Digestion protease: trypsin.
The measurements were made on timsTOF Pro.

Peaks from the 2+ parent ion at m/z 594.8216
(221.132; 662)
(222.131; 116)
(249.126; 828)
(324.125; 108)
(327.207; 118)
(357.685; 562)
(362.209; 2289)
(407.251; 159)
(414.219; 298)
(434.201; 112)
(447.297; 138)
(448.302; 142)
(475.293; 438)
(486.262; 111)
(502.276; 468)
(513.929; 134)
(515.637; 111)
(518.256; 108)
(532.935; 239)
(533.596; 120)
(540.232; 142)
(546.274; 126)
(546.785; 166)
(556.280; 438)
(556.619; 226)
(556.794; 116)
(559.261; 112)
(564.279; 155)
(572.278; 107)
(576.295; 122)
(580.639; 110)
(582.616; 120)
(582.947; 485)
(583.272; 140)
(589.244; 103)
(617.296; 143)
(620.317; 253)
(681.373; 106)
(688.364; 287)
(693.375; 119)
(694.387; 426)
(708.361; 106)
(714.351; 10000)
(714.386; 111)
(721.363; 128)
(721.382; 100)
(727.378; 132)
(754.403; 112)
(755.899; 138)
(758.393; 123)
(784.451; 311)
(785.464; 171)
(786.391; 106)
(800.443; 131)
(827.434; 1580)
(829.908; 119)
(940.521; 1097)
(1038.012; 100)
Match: TFIIPDNVGGR
Reliability: high, 99%
Next best: none
Explained intensity: 72%; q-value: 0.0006; Cleavage: one end was not made by the enzyme
Ions assigned: a2 at 221.132; b2 at 249.126; y7++ at 357.685; b3 at 362.209; y8++ at 414.219; a4 at 447.297; b4 at 475.293; y5 at 502.276; y6 at 617.296; y7 at 714.351; y8 at 827.434; y9 at 940.521